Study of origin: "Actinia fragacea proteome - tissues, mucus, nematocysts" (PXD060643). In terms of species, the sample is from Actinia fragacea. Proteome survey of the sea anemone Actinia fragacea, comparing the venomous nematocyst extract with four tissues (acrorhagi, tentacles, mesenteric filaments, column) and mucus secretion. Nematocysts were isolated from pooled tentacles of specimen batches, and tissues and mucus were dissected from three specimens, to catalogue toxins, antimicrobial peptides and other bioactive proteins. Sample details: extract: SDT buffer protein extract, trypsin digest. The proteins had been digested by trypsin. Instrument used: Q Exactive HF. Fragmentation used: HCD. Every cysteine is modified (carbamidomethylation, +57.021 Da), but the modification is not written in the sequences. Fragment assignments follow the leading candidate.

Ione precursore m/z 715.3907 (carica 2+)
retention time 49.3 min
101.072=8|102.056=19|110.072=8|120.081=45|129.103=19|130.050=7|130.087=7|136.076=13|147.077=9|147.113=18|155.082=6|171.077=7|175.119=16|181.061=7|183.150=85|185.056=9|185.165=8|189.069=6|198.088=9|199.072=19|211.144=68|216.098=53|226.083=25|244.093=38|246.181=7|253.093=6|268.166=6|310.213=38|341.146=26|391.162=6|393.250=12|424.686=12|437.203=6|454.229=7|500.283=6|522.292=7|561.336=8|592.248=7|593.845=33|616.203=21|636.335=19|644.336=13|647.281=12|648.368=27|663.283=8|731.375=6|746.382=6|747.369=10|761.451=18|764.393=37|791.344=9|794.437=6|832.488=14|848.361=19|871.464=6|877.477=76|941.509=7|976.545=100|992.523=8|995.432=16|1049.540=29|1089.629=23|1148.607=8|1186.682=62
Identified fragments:
mz,ion
147.113,y1
764.393,y7
877.477,y8
976.545,y9
1089.629,y10
1186.682,y11
593.845,y11 2+
244.093,b3
341.146,b4
454.229,b5
129.103,y1-H2O
130.087,y1-NH3
746.382,y7-H2O
747.369,y7-NH3
226.083,b3-H2O
648.368,b7-H2O
101.072,a2
216.098,a3
183.150,PI-CO internal
211.144,PI internal
310.213,PIV internal
391.162,FEN internal
102.056,Imm-E
120.081,Imm-F
Leading candidate: AGDPIVLVFENGAK
Posterior probability: 0.90
Alternatives: nothing close
Modified residues: none | Monoisotopic mass: 1428.7613 Da | Matched intensity: 67% | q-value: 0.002 | Neutral mass: 1428.767 Da